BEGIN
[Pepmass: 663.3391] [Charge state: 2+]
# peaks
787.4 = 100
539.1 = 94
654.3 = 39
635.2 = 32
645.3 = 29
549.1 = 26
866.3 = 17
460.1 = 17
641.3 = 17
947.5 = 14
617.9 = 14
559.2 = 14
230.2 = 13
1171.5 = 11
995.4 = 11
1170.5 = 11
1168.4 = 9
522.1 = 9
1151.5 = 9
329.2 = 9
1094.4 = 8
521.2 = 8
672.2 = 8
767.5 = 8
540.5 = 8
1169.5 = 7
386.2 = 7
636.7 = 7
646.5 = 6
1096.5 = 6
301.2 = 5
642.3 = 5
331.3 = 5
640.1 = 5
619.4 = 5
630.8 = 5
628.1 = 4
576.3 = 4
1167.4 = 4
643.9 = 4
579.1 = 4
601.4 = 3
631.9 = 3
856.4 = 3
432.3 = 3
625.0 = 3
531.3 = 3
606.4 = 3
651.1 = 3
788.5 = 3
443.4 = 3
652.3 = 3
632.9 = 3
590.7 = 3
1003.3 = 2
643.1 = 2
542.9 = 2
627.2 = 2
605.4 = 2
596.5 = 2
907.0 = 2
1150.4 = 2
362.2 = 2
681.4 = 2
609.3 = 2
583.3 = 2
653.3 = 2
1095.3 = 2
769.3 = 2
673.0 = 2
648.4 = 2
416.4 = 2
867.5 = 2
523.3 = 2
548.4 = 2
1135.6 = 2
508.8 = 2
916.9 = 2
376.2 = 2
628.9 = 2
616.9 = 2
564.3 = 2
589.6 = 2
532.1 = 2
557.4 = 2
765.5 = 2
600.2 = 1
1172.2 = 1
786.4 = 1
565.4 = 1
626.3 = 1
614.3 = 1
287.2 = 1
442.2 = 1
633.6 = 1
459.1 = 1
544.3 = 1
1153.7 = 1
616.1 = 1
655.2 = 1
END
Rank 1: [TMT6plex]-TEVLDC[Carbamidomethyl]FGR
Assignment confidence: firm
Molecular formula: C54[13C]4H93N14[15N]O18S
Monoisotopic mass: 1324.6648 Da
Bonds covered: 8 of 8
Species: Saccharomyces cerevisiae
Peak assignments:
b1: 331.3
y3-NH3: 362.2
a2: 432.3
b2: 460.1
y4-H2O: 521.2
y4-NH3: 522.1
a3: 531.3
y4: 539.1
b3: 559.2
b4: 672.2
b4 M+1: 673.0
b5: 787.4
b5 M+1: 788.5
y7: 866.3
y7 M+1: 867.5
b6: 947.5
y8: 995.4
b7: 1094.4
b7 M+1: 1095.3
b8: 1151.5

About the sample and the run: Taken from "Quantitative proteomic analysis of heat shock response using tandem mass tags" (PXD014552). The sample was obtained from Saccharomyces cerevisiae. Yeast proteome changes during the heat shock response were quantified with TMT 2-plex labelling to assess the precision of peptide-level quantitation using multinotch MS3. Each labelled mix combines two conditions, was fractionated by basic-pH reversed-phase chromatography, and was analysed as a series of fractions; three such experiments were run. Reduction (TCEP), alkylation (iodoacetamide), chloroform-methanol cleanup, trypsin digestion, Sep-Pak desalting, TMT 2-plex labelling, basic-pH C18 fractionation into super-fractions, nano-LC C18 on Orbitrap Fusion/Lumos with CID MS2 ion trap and SPS-HCD MS3 (multinotch). Sample conditions: run type: fraction series; method: TMT 2-plex, multinotch SPS-MS3, Orbitrap Fusion; fraction: fraction 17. Fragment tolerance: 0.5 m/z.